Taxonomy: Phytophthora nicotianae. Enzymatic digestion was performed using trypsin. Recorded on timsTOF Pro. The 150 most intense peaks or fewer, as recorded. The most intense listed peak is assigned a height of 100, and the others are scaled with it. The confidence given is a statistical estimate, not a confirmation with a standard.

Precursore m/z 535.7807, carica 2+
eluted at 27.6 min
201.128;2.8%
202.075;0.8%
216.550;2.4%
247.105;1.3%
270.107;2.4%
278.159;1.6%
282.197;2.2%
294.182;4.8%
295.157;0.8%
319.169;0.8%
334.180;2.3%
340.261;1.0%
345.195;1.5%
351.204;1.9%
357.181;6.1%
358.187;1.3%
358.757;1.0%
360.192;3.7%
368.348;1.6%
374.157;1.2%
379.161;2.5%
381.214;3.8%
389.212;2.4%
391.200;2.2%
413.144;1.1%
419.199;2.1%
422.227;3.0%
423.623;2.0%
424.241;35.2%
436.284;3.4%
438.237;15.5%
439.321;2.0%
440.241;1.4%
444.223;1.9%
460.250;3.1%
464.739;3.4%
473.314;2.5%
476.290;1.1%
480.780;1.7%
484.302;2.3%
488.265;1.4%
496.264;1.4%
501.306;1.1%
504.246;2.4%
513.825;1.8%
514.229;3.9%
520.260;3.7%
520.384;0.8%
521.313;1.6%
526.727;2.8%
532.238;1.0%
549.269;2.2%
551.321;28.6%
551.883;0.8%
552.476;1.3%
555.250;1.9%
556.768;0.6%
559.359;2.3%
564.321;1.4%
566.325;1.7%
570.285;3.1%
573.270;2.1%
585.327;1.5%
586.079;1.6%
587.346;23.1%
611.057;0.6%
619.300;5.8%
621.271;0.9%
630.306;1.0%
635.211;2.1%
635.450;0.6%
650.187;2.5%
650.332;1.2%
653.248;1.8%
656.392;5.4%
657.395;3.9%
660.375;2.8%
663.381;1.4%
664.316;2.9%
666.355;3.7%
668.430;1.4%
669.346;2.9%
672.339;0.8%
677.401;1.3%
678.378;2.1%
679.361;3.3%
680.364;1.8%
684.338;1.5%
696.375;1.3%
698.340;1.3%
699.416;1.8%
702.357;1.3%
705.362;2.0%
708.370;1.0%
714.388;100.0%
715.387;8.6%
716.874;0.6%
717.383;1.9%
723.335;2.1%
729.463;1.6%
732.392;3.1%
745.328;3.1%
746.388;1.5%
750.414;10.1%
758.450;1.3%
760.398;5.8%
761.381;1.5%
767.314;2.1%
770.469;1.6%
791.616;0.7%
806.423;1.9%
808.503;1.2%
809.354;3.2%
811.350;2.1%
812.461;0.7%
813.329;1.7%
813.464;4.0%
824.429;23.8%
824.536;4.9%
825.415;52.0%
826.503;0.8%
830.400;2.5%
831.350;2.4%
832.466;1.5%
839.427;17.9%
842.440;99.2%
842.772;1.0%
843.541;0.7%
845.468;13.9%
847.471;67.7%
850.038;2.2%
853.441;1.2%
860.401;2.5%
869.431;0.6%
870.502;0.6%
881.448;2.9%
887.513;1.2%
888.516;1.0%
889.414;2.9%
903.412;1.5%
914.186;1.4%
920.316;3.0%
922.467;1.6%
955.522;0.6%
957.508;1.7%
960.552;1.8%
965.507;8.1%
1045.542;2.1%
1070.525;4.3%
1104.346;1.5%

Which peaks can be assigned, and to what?
a2 201.128; y2 294.182; int YIG 334.180; b3 357.181; b3 isotope 358.187; y3 381.214; y4 438.237; y5 551.321; b6-H2O 672.339; y6-H2O 696.375; y6 714.388; y6 isotope 715.387; y7-H2O 824.429; y7-NH3 825.415; y7 842.440; y8 955.522

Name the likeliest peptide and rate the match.
DIQYIGSFK (99%)

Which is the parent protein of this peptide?
Uncharacterized protein (AM587_10004333, A0A0W8CR19), residues 267 to 275; number of other genes with the same peptide: 2.

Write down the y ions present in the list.
y2, y3, y4, y5, y6, y7 and y8.

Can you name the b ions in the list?
b3.

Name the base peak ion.
Assignment for m/z 714.388: y6, i.e. the last 6 residues (YIGSFK), charge 1+.